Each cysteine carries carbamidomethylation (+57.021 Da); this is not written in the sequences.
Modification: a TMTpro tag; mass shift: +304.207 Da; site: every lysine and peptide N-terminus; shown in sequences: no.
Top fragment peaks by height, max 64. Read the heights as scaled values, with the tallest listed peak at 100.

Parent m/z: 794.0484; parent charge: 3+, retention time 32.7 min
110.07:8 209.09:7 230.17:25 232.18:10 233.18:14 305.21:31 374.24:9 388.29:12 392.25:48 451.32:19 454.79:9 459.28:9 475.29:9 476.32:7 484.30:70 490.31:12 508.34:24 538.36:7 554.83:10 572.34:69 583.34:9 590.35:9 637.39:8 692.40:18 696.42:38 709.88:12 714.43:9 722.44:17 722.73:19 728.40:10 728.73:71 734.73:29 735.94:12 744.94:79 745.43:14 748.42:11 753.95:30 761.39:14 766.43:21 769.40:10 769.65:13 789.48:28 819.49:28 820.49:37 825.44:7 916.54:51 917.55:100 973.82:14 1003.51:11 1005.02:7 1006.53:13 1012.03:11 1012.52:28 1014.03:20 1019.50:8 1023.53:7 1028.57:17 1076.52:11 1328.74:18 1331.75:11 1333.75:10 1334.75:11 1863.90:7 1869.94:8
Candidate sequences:
1. KGNAEGS[Phospho]S[Phospho]DEEGK (0.90)
Modifications: phosphorylation on S7 and phosphorylation on S8
Formula: C74[13C]21H159N19[15N]6O40P2
Matched intensity: 13%
Bond coverage: 8 of 12
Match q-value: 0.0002
Order not shown by the fragments: K1-N3, S7-D9
Ions assigned:
110.07 8 ?
209.09 7 ?
230.17 25 ?
232.18 10 ?
233.18 14 ?
305.21 31 cleaved tag
374.24 9 ?
388.29 12 ?
392.25 48 ?
451.32 19 y1
454.79 9 b3^2+
459.28 9 ?
475.29 9 ?
476.32 7 ?
484.30 70 ?
490.31 12 b4^2+
508.34 24 y2
538.36 7 ?
554.83 10 b5^2+
572.34 69 ?
583.34 9 b6^2+
590.35 9 ?
637.39 8 y3
692.40 18 ?
696.42 38 ?
709.88 12 ?
714.43 9 ?
722.44 17 ?
722.73 19 ?
728.40 10 ?
728.73 71 ?
734.73 29 ?
735.94 12 ?
744.94 79 ?
745.43 14 ?
748.42 11 y4-H2O
753.95 30 ?
761.39 14 precursor-H3PO4^3+
766.43 21 y4
769.40 10 ?
769.65 13 ?
789.48 28 ?
819.49 28 ?
820.49 37 ?
825.44 7 ?
916.54 51 ?
917.55 100 ?
973.82 14 ?
1003.51 11 ?
1005.02 7 ?
1006.53 13 ?
1012.03 11 ?
1012.52 28 ?
1014.03 20 ?
1019.50 8 ?
1023.53 7 ?
1028.57 17 ?
1076.52 11 ?
1328.74 18 ?
1331.75 11 ?
1333.75 10 ?
1334.75 11 ?
1863.90 7 ?
1869.94 8 ?

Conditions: The sample material stems from Homo sapiens. Conditions of this sample: strain: HEC-50B; material: cells; time: 12 days culture; extract: phosphopeptides (Fe-NTA enrichment); mixed conditions: wild type and MAPK14 knockout, 2D monolayer and 3D spheroid; fraction: 3. Protease used: trypsin. Measured on Orbitrap Exploris 480 (HCD).